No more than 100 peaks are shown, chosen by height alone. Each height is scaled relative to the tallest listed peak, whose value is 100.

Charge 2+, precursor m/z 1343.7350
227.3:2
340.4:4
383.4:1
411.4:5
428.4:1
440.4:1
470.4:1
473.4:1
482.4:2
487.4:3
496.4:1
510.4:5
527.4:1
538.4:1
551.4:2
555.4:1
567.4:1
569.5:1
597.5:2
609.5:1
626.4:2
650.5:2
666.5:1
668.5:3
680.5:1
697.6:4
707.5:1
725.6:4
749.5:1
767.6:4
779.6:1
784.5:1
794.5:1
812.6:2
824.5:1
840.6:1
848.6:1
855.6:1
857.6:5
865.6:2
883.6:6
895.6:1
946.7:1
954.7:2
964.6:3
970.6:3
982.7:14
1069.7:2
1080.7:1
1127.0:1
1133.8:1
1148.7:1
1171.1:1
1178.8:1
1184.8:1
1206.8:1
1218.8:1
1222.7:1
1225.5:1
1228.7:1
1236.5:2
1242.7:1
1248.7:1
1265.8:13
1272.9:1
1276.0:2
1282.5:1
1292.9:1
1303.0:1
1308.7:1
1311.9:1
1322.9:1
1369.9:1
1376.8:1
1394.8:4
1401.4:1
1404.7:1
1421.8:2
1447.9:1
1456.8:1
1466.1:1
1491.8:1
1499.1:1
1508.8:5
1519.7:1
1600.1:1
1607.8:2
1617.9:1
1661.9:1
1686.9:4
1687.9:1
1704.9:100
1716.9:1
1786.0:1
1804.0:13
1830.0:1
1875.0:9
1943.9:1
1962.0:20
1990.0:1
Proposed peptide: SKPELAVSAVPVNEPVVIC[+57.0215]PLPQSR
Match confidence: secure
Molecular formula: C119H200N32O36S; Monoisotopic mass: 2685.4524 Da; Error: +1.1 ppm; Backbone bonds with an ion: 13 of 24; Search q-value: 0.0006; Organism: Pogona vitticeps; Order not fixed by the main ion series: S1-A6, P15-V16, C19-L21, P22-R25
Ion assignments:
* 487.4 = y4+
* 857.6 = y7+
* 970.6 = y8+
* 1069.7 = y9+
* 1265.8 = y11+
* 1394.8 = y12+
* 1508.8 = y13+
* 1607.8 = y14+
* 1704.9 = y15+
* 1804.0 = y16+
* 1875.0 = y17+
* 1962.0 = y18+
* 626.4 = b6+
* 725.6 = b7+
* 812.6 = b8+
* 883.6 = b9+
* 982.7 = b10+
* 1421.8 = b14+
* 1686.9 = y15-H2O+
* 865.6 = b9-H2O+
* 964.6 = b10-H2O+

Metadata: The sample originates from Pogona vitticeps. The digest was prepared with trypsin. The instrument used was Orbitrap Fusion Lumos. Fragments were measured at unit resolution, so match them within 0.5 m/z.